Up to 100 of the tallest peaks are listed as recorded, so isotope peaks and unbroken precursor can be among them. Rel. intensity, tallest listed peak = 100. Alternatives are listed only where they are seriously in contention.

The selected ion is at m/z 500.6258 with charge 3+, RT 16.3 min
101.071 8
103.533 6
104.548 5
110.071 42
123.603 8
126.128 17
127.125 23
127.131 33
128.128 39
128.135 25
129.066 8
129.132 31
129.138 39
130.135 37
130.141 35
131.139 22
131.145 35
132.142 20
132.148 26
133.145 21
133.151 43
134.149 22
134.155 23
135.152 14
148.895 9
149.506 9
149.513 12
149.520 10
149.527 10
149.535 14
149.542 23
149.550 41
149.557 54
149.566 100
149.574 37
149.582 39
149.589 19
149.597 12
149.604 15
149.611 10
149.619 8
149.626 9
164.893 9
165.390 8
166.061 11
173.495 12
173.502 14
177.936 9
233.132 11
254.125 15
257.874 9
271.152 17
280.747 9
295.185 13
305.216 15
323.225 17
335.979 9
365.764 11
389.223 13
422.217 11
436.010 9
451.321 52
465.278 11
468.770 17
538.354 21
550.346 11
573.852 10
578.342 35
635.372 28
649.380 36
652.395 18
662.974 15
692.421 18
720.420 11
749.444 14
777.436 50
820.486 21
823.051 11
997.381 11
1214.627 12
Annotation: 451.321 is y1; 538.354 is y2; 652.395 is y3; 271.152 is b2; 233.132 is b4++; 578.342 is b5; 649.380 is b6; 720.420 is b7; 777.436 is b8; 389.223 is b8++; 635.372 is y3-NH3; 254.125 is b2-NH3; 550.346 is a5; 692.421 is a7; 749.444 is a8; 305.216 is tag ion; 126.128 is reporter ion; 127.125 is reporter ion; 127.131 is reporter ion; 128.128 is reporter ion; 128.135 is reporter ion; 129.132 is reporter ion; 129.138 is reporter ion; 130.135 is reporter ion; 130.141 is reporter ion; 131.139 is reporter ion; 131.145 is reporter ion; 132.142 is reporter ion; 132.148 is reporter ion; 133.145 is reporter ion; 133.151 is reporter ion; 134.149 is reporter ion; 134.155 is reporter ion; 135.152 is reporter ion
Match: NRPPLAAGANSK[TMTpro]
ID confidence: confident
Mods: a TMTpro tag on K12 | Formula: C58[13C]7H111N19[15N]2O19 | Explained intensity: 53% | Cleavages seen: 9 of 11 | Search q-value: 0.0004 | Source protein: Lamina-associated polypeptide 2, isoforms alpha/zeta (Tmpo, Q61033) | Protein positions: 49-60 | Measured neutral mass: 1498.856 Da

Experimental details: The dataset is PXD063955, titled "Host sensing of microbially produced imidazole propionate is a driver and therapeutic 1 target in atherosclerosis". The sample is from Mus musculus. Proteolysis: trypsin. The instrument was Orbitrap Fusion, and the fragmentation method was HCD.